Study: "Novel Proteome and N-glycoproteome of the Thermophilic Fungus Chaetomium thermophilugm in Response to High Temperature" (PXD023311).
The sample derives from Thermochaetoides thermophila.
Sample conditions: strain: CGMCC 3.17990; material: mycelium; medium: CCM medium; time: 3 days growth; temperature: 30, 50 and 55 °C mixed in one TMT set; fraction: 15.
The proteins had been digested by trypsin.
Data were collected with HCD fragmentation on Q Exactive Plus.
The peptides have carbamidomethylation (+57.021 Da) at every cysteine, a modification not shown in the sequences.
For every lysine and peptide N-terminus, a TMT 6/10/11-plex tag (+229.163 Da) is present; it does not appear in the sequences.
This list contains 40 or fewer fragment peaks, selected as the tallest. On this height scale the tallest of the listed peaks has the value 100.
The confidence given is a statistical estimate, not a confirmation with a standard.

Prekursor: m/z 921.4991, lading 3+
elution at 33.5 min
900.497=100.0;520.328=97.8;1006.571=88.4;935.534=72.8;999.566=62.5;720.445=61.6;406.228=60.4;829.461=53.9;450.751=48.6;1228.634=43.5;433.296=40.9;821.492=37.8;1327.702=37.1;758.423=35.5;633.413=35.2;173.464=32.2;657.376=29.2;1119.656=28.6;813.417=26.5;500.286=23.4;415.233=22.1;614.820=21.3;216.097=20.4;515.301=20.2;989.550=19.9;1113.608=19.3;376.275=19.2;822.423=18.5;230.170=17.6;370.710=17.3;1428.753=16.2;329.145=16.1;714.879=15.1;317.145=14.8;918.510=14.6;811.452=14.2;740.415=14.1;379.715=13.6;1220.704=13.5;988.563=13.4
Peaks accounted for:
* 376.28 = y1+ +K
* 433.30 = y2+ +G
* 520.33 = y3+ +S
* 633.41 = y4+ +I
* 720.45 = y5+ +S
* 821.49 = y6+ +T
* 935.53 = y7+ +N
* 1006.57 = y8+ +A
* 1119.66 = y9+ +L
* 1220.70 = y10+ +T
* 515.30 = b3+ +VAD
* 657.38 = b5+ +AA
* 758.42 = b6+ +T
* 829.46 = b7+ +A
* 900.50 = b8+ +A
* 999.57 = b9+ +V
* 1113.61 = b10+ +N
* 1228.63 = b11+ +D
* 1327.70 = b12+ +V
* 1428.75 = b13+ +T
* 918.51 = y7-NH3+
* 988.56 = y8-H2O+
* 989.55 = y8-NH3+
* 740.42 = b6-H2O+
* 811.45 = b7-H2O+
* 216.10 = TN internal
* 317.15 = TNT internal
* 329.15 = VND internal
* 230.17 = tag ion
Top candidate: VADAATAAVNDVTNTLANTSISGK
Estimated confidence: near certain
Modified residues: only the fixed ones | Molecular formula: C111[13C]8H202N30[15N]2O42 | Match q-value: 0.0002 | Organism: Chaetomium thermophilum | Observed mass: 2761.475 Da